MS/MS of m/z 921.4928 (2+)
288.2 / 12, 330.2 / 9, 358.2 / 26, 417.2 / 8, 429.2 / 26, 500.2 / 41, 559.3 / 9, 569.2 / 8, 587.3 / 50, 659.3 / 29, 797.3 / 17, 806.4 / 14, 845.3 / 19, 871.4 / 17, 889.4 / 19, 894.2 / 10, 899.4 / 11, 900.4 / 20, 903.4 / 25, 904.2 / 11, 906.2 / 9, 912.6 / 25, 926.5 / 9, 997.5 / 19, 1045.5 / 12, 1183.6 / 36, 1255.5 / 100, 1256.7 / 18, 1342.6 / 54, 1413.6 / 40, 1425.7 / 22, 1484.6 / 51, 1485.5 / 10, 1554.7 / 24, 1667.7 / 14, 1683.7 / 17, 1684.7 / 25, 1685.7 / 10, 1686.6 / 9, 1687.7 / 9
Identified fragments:
y2 +LR	288.2
y3 +E	417.2
y5 +LE	659.3
y7 +GE	845.3
y9 +EA	1045.5
y11 +PL	1255.5
y12 +S	1342.6
y13 +A	1413.6
y14 +A	1484.6
b1 +[TMT6plex]-Q	358.2
b2 +A	429.2
b3 +A	500.2
b4 +S	587.3
b6 +PL	797.3
b7 +E	926.5
b8 +A	997.5
b10 +GE	1183.6
b12 +LE	1425.7
b13 +E	1554.7
b14 +L	1667.7
y8-NH3	899.4
b4-H2O	569.2
a1	330.2
a4	559.3
p-H2O++	912.6
y11 isotope	1256.7
y14 isotope	1485.5
Candidate peptides:
  [TMT6plex]-QAASPLEAGELEELR, 0.99
Calculated mass: 1840.9733 Da | Mass error: -1.2 ppm | Backbone bonds with an ion: 11 of 14 | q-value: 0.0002 | Protein match: Nuclear mitotic apparatus protein 1 (NUMA1, A0A0B8RSH5) | Position in protein: 267-281 | Measured neutral mass: 1840.971 Da

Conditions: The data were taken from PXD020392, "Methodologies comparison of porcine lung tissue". The biological material was derived from Sus scrofa domesticus. Recorded for this sample: material: lung tissue; tmt mix: control and hydrogen sulfide inhalation lung samples; fraction: fraction 4. For digestion, trypsin was used. Measured on Orbitrap Fusion Lumos (CID). Fragment m/z values are accurate only to about 0.5.